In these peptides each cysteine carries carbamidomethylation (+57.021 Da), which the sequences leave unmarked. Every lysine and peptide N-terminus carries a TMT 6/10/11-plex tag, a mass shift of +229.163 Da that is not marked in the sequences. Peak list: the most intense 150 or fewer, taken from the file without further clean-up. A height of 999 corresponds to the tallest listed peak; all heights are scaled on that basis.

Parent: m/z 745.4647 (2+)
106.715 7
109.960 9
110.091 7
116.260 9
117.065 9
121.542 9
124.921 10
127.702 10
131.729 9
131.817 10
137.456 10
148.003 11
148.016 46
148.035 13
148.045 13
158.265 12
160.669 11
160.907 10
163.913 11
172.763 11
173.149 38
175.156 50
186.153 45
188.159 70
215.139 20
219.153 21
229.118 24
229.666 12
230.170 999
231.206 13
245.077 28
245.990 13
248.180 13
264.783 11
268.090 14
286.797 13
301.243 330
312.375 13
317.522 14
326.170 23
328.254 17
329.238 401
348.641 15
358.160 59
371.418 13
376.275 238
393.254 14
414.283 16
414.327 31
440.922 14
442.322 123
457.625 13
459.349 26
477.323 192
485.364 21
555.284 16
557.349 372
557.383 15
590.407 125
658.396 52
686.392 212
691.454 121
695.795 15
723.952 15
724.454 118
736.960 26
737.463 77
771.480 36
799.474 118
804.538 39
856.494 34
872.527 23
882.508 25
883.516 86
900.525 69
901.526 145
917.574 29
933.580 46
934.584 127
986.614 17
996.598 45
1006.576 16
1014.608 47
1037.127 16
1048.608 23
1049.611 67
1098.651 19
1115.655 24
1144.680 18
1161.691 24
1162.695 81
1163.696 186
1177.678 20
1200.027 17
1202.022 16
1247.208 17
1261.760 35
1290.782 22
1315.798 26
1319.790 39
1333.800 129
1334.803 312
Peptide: VLDELTLTK
Match probability: 99%
Runners-up: none found
Modified residues: only the fixed ones
Molecular formula: C62[13C]8H122N12[15N]2O20
Explained intensity: 59%
Protein: Keratin, type I cytoskeletal 10 (KRT10, P13645)
Matched peaks: 215.139 LT internal, 229.118 LD internal, 230.170 intact tag, 245.077 DE internal, 301.243 a1, 329.238 b1, 358.160 LDE internal, 376.275 y1, 414.327 a2, 442.322 b2, 477.323 y2, 557.349 b3, 590.407 y3, 658.396 a4, 686.392 b4, 691.454 y4, 771.480 a5, 799.474 b5, 804.538 y5, 872.527 a6, 882.508 b6-18, 900.525 b6, 933.580 y6, 1048.608 y7, 1161.691 y8

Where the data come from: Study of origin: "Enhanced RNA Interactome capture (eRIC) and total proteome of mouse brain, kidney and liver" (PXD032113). This sample is of Mus musculus origin. Sample details: strain: C57BL/6J; genotype: wild type. Digested with trypsin. Instrument of acquisition: Orbitrap Fusion Lumos.